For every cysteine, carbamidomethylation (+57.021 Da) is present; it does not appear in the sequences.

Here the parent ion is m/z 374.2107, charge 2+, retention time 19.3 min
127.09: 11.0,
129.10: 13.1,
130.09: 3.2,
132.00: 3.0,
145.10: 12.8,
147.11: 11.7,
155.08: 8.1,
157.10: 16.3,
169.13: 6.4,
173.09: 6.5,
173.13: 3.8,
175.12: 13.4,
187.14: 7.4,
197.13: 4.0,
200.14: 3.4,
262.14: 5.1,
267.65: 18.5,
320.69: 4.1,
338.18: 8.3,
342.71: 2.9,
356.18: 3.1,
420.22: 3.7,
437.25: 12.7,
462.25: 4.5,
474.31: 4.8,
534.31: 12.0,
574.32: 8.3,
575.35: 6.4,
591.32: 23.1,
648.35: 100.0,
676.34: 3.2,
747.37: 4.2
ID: VGGPVYR (0.99)
Modified residues: none
Molecular formula: C34H54N10O9
Precursor error: -0.9 ppm
Matched intensity: 71%
Bond coverage: 6 of 6
Order not shown by the fragments: none
Peak labels: 127.09 [internal GP-28], 129.10 [a2], 155.08 [internal GP], 157.10 [b2], 169.13 [internal PV-28], 175.12 [y1], 197.13 [internal PV], 267.65 [y4(2+)], 338.18 [y2], 437.25 [y3], 534.31 [y4], 591.32 [y5], 648.35 [y6]

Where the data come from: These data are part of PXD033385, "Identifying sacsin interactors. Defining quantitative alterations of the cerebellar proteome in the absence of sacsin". The study's record names Homo sapiens and Mus musculus. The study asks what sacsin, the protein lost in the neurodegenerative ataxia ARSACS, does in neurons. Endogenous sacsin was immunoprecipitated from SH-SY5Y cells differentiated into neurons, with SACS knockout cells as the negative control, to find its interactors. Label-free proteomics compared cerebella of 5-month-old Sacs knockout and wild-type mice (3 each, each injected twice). Sample conditions: strain: C57BL/6; material: cerebellum; genotype: Sacs knockout; extract: whole tissue lysate (8 M urea); method: Orbitrap Exploris 480. Digested with trypsin. MS2 fragmentation method: HCD.